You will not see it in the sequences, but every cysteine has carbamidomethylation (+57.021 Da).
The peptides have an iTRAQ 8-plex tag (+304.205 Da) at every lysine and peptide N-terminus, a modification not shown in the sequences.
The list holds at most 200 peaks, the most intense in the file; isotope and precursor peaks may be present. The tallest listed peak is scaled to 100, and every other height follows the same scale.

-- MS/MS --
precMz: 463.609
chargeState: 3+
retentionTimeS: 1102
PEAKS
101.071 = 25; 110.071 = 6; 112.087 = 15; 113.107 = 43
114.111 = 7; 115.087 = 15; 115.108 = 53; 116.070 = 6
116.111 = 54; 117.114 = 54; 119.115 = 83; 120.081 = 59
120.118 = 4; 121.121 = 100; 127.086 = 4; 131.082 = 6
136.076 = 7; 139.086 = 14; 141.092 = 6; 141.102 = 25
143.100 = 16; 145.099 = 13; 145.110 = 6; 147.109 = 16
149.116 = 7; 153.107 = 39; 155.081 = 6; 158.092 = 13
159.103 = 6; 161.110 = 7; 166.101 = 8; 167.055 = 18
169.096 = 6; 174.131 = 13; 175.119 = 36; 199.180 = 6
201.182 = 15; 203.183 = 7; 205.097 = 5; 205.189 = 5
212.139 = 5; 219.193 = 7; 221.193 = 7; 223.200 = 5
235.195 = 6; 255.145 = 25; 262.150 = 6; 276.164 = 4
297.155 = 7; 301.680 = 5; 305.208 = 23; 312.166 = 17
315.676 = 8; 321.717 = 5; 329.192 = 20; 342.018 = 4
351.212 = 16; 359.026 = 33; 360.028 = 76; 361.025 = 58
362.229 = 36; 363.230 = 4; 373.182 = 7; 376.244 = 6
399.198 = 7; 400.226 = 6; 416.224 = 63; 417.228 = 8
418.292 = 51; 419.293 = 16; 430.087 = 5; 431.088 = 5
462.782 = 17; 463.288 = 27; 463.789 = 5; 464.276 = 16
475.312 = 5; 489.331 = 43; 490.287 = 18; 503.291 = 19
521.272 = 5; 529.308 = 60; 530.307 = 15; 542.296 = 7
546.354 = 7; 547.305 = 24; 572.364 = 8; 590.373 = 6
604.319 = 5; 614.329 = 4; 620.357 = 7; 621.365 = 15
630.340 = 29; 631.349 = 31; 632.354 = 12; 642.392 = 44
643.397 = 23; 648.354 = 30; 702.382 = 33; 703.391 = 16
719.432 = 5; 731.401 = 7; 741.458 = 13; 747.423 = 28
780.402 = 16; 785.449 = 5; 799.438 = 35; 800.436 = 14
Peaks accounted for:
  175.119 y1
  276.164 y2
  503.291 y4
  631.349 y5
  702.382 y6
  799.438 y7
  400.226 y7²⁺
  418.292 b1
  489.331 b2
  590.373 b3
  158.092 y1-NH3
  373.182 y3-NH3
  614.329 y5-NH3
  572.364 b3-H2O
  297.155 PAQ internal
  101.071 immonium Q
  112.087 immonium R-NH3
  305.208 whole tag
  113.107 reporter ion
  114.111 reporter ion
  115.108 reporter ion
  116.111 reporter ion
  117.114 reporter ion
  119.115 reporter ion
  120.118 reporter ion
  121.121 reporter ion
  419.293 b1 iso1
  632.354 y5 iso1
  703.391 y6 iso1
  800.436 y7 iso1
Possible identities:
1. LATPAQLNTR: very high
PTMs: only the fixed ones
Molecular formula: C53[13C]7H105N18[15N]O18
Calculated monoisotopic mass: 1387.8090 Da
Share of listed intensity explained: 40%
Cleavages seen: 8 of 9
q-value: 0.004
Protein: Chymotrypsinogen (A0A219KQ15)
Observed mass: 1387.805 Da

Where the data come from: The digesting enzyme was trypsin. Instrument = Q Exactive.